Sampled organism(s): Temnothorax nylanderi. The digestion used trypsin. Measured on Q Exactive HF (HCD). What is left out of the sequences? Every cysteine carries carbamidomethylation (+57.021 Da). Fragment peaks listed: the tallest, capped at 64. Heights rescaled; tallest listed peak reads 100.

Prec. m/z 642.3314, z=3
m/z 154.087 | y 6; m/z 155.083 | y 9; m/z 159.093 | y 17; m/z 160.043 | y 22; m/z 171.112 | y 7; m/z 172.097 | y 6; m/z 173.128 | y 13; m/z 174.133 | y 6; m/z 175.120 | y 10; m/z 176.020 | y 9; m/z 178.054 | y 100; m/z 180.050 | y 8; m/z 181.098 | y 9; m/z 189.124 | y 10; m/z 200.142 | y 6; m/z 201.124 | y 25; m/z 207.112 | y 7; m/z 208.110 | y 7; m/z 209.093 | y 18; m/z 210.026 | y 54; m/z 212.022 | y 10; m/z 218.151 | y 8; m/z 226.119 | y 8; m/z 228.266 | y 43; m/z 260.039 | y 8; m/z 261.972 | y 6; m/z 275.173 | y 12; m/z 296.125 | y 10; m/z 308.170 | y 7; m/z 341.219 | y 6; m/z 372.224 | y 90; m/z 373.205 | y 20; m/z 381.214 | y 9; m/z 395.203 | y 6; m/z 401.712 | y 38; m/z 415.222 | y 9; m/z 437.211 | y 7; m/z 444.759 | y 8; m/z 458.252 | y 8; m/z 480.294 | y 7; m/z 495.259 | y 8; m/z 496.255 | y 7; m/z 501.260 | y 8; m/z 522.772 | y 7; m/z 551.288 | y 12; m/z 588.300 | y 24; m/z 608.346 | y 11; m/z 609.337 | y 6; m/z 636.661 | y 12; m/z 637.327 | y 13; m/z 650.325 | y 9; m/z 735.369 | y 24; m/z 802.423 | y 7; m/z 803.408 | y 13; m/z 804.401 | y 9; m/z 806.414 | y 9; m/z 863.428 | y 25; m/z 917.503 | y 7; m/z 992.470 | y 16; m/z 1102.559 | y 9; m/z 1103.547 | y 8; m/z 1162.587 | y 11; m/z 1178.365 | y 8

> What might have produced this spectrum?
1. QPSLSIHGIEGAFSEPGAK - 0.99

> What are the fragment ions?
y2 (218.151), y3 (275.173), y4 (372.224), y6 (588.300), y7 (735.369), y8 (806.414), y9 (863.428), y10 (992.470), y12 (1162.587), y13^2+ (650.325), b2 (226.119), y2-H2O (200.142), y2-NH3 (201.124), b2-H2O (208.110), b2-NH3 (209.093), b3-NH3 (296.125), b5-H2O (495.259), b6-H2O (608.346), b7-H2O^2+ (373.205), b8-H2O (802.423), b8-NH3 (803.408), b8-H2O^2+ (401.712), b11-NH3 (1102.559), b11-H2O^2+ (551.288), parent-NH3^3+ (636.661), PG internal (155.083), GI internal (171.112), IHG internal (308.170), SIHG internal (395.203)